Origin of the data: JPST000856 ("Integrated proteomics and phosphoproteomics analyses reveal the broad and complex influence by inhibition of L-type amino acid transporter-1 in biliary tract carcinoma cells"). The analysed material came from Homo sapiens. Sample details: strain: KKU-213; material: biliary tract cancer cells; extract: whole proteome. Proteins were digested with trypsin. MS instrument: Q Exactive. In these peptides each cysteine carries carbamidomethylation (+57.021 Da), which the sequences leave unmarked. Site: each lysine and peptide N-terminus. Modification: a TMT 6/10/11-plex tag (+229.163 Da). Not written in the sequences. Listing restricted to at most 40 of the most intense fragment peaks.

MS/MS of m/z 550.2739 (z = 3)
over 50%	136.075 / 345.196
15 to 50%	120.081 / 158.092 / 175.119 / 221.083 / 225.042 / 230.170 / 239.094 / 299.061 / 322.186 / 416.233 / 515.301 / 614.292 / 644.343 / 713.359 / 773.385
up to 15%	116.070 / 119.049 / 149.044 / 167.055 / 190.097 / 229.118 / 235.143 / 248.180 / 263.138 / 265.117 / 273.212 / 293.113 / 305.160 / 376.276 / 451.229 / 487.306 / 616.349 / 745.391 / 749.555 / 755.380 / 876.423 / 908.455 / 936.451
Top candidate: N(deam)AVEEYVYEFR
Certainty: 0.99
Competing matches: n/a
Modified residues: deamidation on N1
Formula: C73[13C]4H110N15[15N]O24
Bonds covered: 10 of 10
Source protein: Heat shock protein 105 kDa (HSPH1, Q92598)
Protein positions: 636-646
Taxon: Homo sapiens
Order not fixed by the main ion series: none
Fragment assignments:
- y(1)+ +R, 175.119
- y(2)+ +F, 322.186
- y(3)+ +E, 451.229
- y(4)+ +Y, 614.292
- y(5)+ +V, 713.359
- y(6)+ +Y, 876.423
- b(1)+ +N(deam), 345.196
- b(2)+ +A, 416.233
- b(3)+ +V, 515.301
- b(4)+ +E, 644.343
- b(5)+ +E, 773.385
- b(6)+ +Y, 936.451
- y(1)-NH3+, 158.092
- y(2)-NH3+, 305.160
- b(5)-H2O+, 755.380
- a(3)+, 487.306
- a(4)+, 616.349
- a(5)+, 745.391
- a(6)+, 908.455
- int. VE, 229.118
- int. YV-CO, 235.143
- int. YV, 263.138
- int. EY-CO, 265.117
- int. EY, 293.113
- imm(F), 120.081
- imm(Y), 136.075
- tag ion, 230.170